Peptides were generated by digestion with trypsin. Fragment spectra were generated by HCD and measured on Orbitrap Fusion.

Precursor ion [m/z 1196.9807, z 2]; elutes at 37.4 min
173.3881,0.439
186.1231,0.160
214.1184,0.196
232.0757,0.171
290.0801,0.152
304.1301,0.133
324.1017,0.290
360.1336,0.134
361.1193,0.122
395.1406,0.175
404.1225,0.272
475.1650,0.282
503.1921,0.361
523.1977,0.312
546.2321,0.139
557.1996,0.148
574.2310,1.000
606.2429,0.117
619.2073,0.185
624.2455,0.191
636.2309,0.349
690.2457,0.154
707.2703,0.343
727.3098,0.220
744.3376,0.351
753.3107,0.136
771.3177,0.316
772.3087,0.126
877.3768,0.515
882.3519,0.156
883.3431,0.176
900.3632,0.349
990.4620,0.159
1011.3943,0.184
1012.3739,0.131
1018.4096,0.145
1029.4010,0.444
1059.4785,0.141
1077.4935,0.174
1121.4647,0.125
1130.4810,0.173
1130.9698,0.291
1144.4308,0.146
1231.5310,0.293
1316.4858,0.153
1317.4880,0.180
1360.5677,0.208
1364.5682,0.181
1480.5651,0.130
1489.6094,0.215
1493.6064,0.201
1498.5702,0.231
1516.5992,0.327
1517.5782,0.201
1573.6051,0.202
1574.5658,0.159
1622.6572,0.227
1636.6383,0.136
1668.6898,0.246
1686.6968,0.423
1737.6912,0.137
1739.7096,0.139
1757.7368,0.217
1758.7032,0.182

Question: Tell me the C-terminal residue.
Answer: Aspartate, i.e. D.

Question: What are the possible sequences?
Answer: YC[Carbamidomethyl]AQTFEEN[Deamidated]GDSLGIAC[Carbamidomethyl]ENVD, probability 99%

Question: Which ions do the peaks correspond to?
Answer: y8 877.38; b8 1029.40; b15 1686.70; internal C[Carbamidomethyl]ENV 503.19; b7 900.36; y5 636.23; y6 707.27; b13 1516.60; b6 771.32; b4 523.20; y12-H2O 1231.53; b2 324.10; internal AC[Carbamidomethyl]EN 475.17; internal C[Carbamidomethyl]EN 404.12; b15-H2O 1668.69; b13-H2O 1498.57; y15 1622.66; b16 1757.74; b14 1573.61; y14 1493.61; internal NV 214.12; b5 624.25; y5-NH3 619.21; b8-H2O 1011.39; y13 1364.57; b11 13C 1317.49; b7-NH3 883.34; b3 395.14; y10 1077.49; internal C[Carbamidomethyl]A 232.08; internal NV-CO 186.12; y9 990.46; b7-H2O 882.35; y6-NH3 690.25; b11 1316.49; internal C[Carbamidomethyl]E 290.08; b9 1144.43; y10-H2O 1059.48; b16-H2O 1739.71; b6-H2O 753.31; internal C[Carbamidomethyl]AQ 360.13; b8-NH3 1012.37; internal AC[Carbamidomethyl]E 361.12; b5-H2O 606.24

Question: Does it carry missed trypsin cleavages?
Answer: None present.

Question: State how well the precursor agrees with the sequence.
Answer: The error is -0.1 ppm, given a calculated m/z of 1196.9808.

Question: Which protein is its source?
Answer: Uncharacterized protein (FEAC_20400, A0A0D8FSB6), residues 193 to 213.

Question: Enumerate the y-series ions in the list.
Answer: y5, y6, y8, y9, y10, y13, y14 and y15.